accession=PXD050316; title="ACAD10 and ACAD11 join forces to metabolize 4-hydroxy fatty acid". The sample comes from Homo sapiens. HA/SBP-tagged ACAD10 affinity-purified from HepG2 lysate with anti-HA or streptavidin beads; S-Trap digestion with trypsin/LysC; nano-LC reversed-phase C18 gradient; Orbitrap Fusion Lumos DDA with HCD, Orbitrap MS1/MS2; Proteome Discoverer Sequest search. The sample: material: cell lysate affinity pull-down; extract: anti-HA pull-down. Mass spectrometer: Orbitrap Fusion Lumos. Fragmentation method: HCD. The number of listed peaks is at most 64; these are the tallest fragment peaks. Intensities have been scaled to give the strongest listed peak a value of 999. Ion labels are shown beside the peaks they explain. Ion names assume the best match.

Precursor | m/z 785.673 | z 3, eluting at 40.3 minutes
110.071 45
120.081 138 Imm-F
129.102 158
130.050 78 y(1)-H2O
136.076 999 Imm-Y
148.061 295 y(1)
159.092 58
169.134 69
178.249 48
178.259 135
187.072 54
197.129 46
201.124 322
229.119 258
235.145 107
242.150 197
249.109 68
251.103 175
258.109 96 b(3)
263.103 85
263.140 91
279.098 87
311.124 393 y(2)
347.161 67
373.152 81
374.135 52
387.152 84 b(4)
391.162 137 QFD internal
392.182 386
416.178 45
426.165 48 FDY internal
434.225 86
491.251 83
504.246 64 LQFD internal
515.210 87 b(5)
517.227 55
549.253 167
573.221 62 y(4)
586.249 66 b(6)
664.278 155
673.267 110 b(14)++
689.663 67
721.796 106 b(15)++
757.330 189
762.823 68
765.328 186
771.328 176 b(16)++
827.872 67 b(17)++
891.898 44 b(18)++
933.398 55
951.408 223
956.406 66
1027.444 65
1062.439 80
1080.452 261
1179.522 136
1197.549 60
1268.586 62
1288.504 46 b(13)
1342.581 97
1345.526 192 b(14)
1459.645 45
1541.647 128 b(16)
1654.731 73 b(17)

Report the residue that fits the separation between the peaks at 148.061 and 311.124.
For a gap of 163.063, the match is tyrosine (Y), with residue mass 163.063.

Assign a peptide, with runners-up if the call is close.
AGEEQAGDDRDSGGPVLQFDYE (confident, 99%)

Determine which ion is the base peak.
Assignment for m/z 136.076: Imm-Y, i.e. the immonium ion of tyrosine.

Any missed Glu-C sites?
2, C-terminal to E3 and E4.

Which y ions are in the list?
y1, y2 and y4.